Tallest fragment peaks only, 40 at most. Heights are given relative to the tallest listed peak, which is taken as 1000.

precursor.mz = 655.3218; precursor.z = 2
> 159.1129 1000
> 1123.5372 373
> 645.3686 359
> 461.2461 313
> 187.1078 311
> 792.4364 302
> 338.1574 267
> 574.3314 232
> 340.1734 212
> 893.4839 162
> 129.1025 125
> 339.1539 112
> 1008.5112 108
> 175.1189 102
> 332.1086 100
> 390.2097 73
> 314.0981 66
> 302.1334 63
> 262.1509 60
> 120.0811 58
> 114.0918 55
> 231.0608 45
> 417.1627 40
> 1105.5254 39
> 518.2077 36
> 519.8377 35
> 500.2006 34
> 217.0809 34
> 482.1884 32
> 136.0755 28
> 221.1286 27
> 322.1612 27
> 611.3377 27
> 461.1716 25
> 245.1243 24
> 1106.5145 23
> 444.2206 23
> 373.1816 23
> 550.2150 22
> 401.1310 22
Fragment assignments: y1 +R at 175.1189, y2 +S at 262.1509, y3 +Q at 390.2097, y4 +A at 461.2461, y5 +I at 574.3314, y6 +A at 645.3686, y7 +F at 792.4364, y8 +T at 893.4839, y9 +D at 1008.5112, y10 +D at 1123.5372, b2 +SV at 187.1078, b3 +D at 302.1334, b4 +D at 417.1627, b5 +T at 518.2077, y2-NH3 at 245.1243, y3-NH3 at 373.1816, y4-NH3 at 444.2206, y10-H2O at 1105.5254, y10-NH3 at 1106.5145, b5-H2O at 500.2006, a2 at 159.1129, internal DT at 217.0809, internal DD at 231.0608, internal DDT-H2O at 314.0981, internal DDT at 332.1086, F immonium at 120.0811
Top hit: SVDDTFAIAQSR
P(correct): 99%
Elemental formula: C55H88N16O21; Matched intensity: 80%; Protein: Peptidase, M19 family (MXAN_3638, Q1D698); Location: 365-376; Species: Myxococcus xanthus; Measured neutral mass: 1308.629 Da

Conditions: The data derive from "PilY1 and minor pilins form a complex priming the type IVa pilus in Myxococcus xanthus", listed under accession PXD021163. Species sampled: Myxococcus xanthus DK 1622. Sample conditions: strain: DK1622 derivative. Protease: trypsin. Spectra from Q Exactive.